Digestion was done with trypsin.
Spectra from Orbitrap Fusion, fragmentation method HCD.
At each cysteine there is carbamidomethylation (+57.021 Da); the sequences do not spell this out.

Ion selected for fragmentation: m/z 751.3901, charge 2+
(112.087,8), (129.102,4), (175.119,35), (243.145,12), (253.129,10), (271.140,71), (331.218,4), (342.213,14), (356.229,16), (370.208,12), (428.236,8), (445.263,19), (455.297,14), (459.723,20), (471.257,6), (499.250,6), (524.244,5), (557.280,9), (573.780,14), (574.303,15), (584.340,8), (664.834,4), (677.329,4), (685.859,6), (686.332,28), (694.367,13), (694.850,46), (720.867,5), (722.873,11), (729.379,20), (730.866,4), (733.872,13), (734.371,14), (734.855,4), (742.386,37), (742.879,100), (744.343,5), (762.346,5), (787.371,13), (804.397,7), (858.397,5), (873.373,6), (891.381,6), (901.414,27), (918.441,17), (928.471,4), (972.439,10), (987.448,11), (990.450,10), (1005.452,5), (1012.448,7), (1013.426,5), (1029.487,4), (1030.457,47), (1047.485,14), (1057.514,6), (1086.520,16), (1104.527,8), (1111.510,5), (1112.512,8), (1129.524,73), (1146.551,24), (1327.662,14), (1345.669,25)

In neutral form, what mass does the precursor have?
Neutral mass: 1500.766 Da; formula: (m/z − 1.00728) × 2.

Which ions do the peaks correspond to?
y1 +R = 175.119; y2 +R = 331.218; y3 +N = 445.263; y4 +E = 574.303; y6 +TE = 804.397; y7 +N = 918.441; y7++ = 459.723; y8 +E = 1047.485; y8++ = 524.244; y9 +V = 1146.551; y9++ = 573.780; y10++ +K(gg) = 694.850; b2 +IK(gg) = 356.229; b3 +V = 455.297; b4 +E = 584.340; b7 +NTE = 928.471; b8 +E = 1057.514; b10 +NR = 1327.662; y3-NH3 = 428.236; y4-NH3 = 557.280; y6-NH3 = 787.371; y7-NH3 = 901.414; y8-NH3 = 1030.457; y9-NH3 = 1129.524; p-H2O++ = 742.386; p-NH3++ = 742.879; K(gg)V internal = 342.213; K(gg)VE internal = 471.257; immonium R-NH3 = 112.087

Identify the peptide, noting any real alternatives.
IK(gg)VENTEENRR [99%]

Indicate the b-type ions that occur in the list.
b2, b3, b4, b7, b8 and b10.

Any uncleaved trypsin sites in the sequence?
n = 1; after R10.